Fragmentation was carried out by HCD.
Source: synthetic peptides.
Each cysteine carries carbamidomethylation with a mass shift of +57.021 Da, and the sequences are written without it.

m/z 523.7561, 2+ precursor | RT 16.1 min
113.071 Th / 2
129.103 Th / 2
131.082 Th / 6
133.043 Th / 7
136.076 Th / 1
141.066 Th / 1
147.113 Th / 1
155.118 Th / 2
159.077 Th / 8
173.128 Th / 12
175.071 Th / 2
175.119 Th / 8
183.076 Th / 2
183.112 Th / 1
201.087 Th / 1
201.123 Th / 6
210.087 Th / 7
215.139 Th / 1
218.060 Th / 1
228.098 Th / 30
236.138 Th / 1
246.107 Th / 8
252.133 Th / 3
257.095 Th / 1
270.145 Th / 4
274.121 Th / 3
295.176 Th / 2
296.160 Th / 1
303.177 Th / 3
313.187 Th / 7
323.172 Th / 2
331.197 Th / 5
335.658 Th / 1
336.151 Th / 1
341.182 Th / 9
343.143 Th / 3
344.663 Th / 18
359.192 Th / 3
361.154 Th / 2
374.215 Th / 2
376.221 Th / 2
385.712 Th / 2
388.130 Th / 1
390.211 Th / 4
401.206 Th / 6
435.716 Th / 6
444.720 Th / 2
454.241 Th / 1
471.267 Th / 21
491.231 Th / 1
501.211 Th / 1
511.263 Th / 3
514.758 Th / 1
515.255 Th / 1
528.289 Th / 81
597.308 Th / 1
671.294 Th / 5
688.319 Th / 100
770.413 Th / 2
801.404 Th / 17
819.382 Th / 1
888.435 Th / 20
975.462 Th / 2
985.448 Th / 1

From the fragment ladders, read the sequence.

The uncharged mass of the precursor at m/z 523.7561 (2+) is 1045.498 Da.

y series, C-terminal end first, starting from the mass of water plus a proton (19.018):
y1 175.119: +156.101 = R
y2 303.177: +128.058 = Q
y3 374.215: +71.038 = A
y4 471.267: +97.052 = P
y5 528.289: +57.022 = G
y6 688.319: +160.030 = C(+57.02)
y7 801.404: +113.085 = L/I
y8 888.435: +87.031 = S
y9 975.462: +87.027 = S
Gap between the last y ion and the whole peptide (MH+): 71.04 = A

In the b series, reading runs from the N-terminus and begins at a proton (1.007):
b2 159.077: +158.070 = a gap that could be A + S, or G + T
b3 246.107: +87.030 = S
b4 359.192: +113.085 = L/I

Matched peptide: ASSLCGPAQR. Calculated mass: 1045.497 Da. Telling L from I takes more than these masses.

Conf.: 99%
Fragment assignments:
175.119 y1
303.177 y2
374.215 y3
471.267 y4
528.289 y5
688.319 y6
344.663 y6++
801.404 y7
401.206 y7++
888.435 y8
444.720 y8++
975.462 y9
159.077 b2
246.107 b3
359.192 b4
454.241 y4-NH3
511.263 y5-NH3
671.294 y6-NH3
336.151 y6-NH3++
435.716 y8-H2O++
141.066 b2-H2O
228.098 b3-H2O
341.182 b4-H2O
501.211 b5-H2O
131.082 a2
331.197 a4
173.128 int SL-CO
175.071 int SS
183.112 int SL-H2O
201.123 int SL
218.060 int CG
274.121 int LC
343.143 int SLC-H2O
361.154 int SLC
133.043 imm. C(cam)